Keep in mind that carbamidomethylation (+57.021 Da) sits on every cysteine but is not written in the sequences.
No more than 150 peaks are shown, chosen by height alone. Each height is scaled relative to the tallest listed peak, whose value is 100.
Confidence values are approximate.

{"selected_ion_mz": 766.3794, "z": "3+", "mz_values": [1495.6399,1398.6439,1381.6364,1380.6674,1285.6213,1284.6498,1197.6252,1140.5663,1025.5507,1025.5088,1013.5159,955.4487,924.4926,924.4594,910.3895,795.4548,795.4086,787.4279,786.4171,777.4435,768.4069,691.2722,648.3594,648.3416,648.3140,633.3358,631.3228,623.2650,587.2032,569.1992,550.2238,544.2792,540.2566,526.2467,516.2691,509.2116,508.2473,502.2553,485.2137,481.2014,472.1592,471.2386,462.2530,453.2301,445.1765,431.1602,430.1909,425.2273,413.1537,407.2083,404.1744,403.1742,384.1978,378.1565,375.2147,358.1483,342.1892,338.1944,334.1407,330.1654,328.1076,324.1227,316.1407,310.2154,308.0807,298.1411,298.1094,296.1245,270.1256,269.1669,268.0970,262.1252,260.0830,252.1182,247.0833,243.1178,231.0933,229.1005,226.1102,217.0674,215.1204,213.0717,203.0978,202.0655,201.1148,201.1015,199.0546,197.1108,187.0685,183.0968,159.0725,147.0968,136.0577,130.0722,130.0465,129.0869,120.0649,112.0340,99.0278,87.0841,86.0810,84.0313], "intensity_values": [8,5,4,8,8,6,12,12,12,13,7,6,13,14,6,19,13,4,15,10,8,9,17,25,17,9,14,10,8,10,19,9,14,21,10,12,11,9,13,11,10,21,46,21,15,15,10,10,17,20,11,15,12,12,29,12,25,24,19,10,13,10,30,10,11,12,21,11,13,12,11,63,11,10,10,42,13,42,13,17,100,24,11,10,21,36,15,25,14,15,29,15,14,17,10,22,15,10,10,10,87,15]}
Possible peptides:
* EIIDLSDINSGDTEFWSLDK (confidence 90%)
PTMs: none | Chemical formula: C101H153N23O38 | Error: +18.1 ppm | Cleavages seen: 8 of 19 | Source protein: Cell division protein DivIB (divIB, P16655) | Protein positions: 71-90 | Organism: Bacillus subtilis | Order taken from the database: E1-D4, L5-I8, S10-D12, S17-K20
Peak labels: 453.2301 [b4-H2O], 462.2530 [y4], 471.2386 [b4], 631.3228 [y5-NH3], 648.3416 [y5], 795.4086 [y6], 924.4594 [y7], 1013.5159 [b9], 1025.5088 [y8], 1140.5663 [b11-NH3], 1398.6439 [y12]

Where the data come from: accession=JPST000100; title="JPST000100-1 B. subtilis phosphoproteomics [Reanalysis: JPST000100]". The sample was prepared from Bacillus subtilis. Sample conditions: extract: phosphopeptide enrichment. Proteins were proteolysed with trypsin. Spectrometer: TripleTOF 5600.